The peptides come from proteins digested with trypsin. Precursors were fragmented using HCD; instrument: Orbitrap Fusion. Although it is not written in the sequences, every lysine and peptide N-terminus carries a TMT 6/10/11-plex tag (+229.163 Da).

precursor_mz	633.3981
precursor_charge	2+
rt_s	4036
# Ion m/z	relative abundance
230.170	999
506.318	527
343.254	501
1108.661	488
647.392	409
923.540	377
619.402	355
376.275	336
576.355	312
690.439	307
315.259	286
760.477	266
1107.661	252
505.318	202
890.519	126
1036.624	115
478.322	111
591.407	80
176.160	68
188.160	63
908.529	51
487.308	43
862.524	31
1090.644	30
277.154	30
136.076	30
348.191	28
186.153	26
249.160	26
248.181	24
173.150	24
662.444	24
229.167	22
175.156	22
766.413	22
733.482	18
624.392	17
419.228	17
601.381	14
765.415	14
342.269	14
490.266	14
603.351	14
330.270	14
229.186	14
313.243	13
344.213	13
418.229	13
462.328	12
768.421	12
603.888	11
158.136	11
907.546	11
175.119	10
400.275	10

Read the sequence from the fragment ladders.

The precursor at m/z 633.3981 with charge 2+ has a neutral mass of 1264.782 Da.

With water plus a proton (19.018) as the starting point, the y ladder from the C-terminus reads:
y1 376.275: +357.257 = K(+229.16)
y2 505.318: +129.043 = E
y3 576.355: +71.037 = A
y4 647.392: +71.037 = A
y5 760.477: +113.085 = L/I
y6 923.540: +163.063 = Y
Gap from the last y ion to MH+: 342.25 = L/I with the terminal +229.16

With a proton (1.007) as the starting point, the b ladder from the N-terminus reads:
b1 343.254: +342.247 = L/I with the terminal +229.16
b2 506.318: +163.064 = Y
b3 619.402: +113.084 = L/I
b4 690.439: +71.037 = A
b6 890.519: +200.080 = maybe A + E, or C + P; order not shown
From the final b ion to the whole peptide (MH+ minus water): 357.26 = K(+229.16)

Record: peptide LYLAAEK, matched; mass 1264.780 Da, calculated. These steps cannot tell L from I.

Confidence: very high
Peak identities:
imm(Y): 136.076
whole tag: 230.170
internal YL-CO: 249.160
internal YL: 277.154
a1+: 315.259
b1+: 343.254
internal YLA: 348.191
y1+: 376.275
internal YLAA: 419.228
a2+: 478.322
y2-H2O+: 487.308
y2+: 505.318
b2+: 506.318
y3+: 576.355
a3+: 591.407
b3+: 619.402
precursor-H2O++: 624.392
y4+: 647.392
a4+: 662.444
b4+: 690.439
y5+: 760.477
a6+: 862.524
b6+: 890.519
y6+: 923.540